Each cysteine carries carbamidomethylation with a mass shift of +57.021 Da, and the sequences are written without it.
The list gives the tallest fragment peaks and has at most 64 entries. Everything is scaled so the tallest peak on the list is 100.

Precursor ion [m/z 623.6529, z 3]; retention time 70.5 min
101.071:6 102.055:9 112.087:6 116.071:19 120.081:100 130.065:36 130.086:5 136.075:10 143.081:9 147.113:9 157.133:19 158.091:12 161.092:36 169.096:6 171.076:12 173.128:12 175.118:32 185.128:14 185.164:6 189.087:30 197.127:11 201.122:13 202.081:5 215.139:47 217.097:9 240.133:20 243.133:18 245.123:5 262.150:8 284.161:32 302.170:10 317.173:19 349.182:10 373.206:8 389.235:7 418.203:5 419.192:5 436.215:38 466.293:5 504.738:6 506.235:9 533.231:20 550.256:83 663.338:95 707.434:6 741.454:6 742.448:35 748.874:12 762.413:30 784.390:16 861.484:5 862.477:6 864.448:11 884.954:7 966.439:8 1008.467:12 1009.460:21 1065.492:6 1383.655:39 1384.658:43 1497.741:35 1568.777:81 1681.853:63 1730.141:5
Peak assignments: y1 +R at 175.118; y2 +S at 262.150; y3 +S at 349.182; y4 +S at 436.215; y5 +N at 550.256; y6 +L at 663.338; y7 +V at 762.413; y8 +V at 861.484; y12 at 1383.655; y13 2+ +I at 748.874; y14 2+ +A at 784.390; b2 +TS at 189.087; b3 +L at 302.170; b4 +A at 373.206; b9 at 1008.467; y1-NH3 at 158.091; y2-NH3 at 245.123; y4-H2O at 418.203; y4-NH3 at 419.192; y5-NH3 at 533.231; b2-H2O at 171.076; b3-H2O at 284.161; a2 at 161.092; int. LA-CO at 157.133; int. SL-CO at 173.128; int. LA at 185.128; int. SL at 201.122; int. NS at 202.081; immonium Q at 101.071; immonium R-NH3 at 112.087; y12 iso1 at 1384.658
Plausible peptides: {"TSLAIGQWEVVLNSSSR with a sodium ion in place of a proton (+21.982 Da); the site is not settled": "90%"}
Protein match: Flagellar filament outer layer protein (HMPREF9195_02104, A0AA87TE87) | Location: 72-88 | Precursor neutral mass: 1867.937 Da

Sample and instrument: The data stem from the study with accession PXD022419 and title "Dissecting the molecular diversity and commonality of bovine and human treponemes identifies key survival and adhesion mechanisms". Proteins were cut into peptides with trypsin. Measurements were performed with Q Exactive as the instrument.